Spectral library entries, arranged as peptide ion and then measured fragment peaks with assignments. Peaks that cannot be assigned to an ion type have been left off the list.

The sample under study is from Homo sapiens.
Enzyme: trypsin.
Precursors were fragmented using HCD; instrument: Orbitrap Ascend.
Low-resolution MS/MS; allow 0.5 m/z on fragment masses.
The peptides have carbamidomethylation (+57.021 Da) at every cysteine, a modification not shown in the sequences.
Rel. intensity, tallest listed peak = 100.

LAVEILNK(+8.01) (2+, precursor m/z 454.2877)
137.13	40 = y1-H2O
155.13	40 = y1
157.12	76 = a2
185.09	61 = b2
269.16	58 = y2
353.26	17 = y6-H2O²⁺
365.17	13 = y3-NH3
382.22	46 = y3
383.19	13 = y3+i
413.25	26 = b4
495.31	42 = y4
624.43	55 = y5
723.53	100 = y6
794.57	70 = y7
Reliability: very high, 99%

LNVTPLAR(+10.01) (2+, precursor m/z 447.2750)
185.12	16 = y1
200.15	7 = a2
211.09	19 = b2-NH3
228.11	45 = b2
256.12	7 = y2
369.45	5 = y3
411.30	9 = b4-NH3
466.33	100 = y4
549.42	8 = y5-H2O
567.37	68 = y5
648.49	6 = y6-H2O
666.44	78 = y6
780.52	40 = y7
Reliability: very high, 99%

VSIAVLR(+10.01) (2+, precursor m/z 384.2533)
159.08	38 = a2
169.12	13 = b2-H2O
170.12	13 = b2-NH3
185.09	49 = y1
187.04	53 = b2
272.11	14 = a3
280.17	18 = y2-H2O
298.17	12 = y2
300.08	9 = b3
371.27	15 = b4
397.26	51 = y3
468.32	88 = y4
581.45	64 = y5
668.53	100 = y6
669.47	8 = y6+i
Reliability: very high, 99%

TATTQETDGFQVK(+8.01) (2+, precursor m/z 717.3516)
145.12	44 = a2
155.19	39 = y1
173.07	63 = b2
254.10	42 = y2
357.15	75 = b4-H2O
586.27	69 = y5
802.44	74 = y7
931.60	84 = y8
1042.47	46 = y9-NH3
1059.52	77 = y9
1160.62	100 = y10
Reliability: very high, 99%

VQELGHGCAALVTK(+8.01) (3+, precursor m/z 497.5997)
137.06	100 = y1-H2O
155.12	68 = y1
211.06	26 = b2-NH3
228.17	27 = b2
256.11	84 = y2
355.25	40 = y3
482.69	54 = y9²⁺
567.75	45 = y11²⁺
632.34	74 = y12²⁺
827.53	81 = y8
Reliability: very high, 99%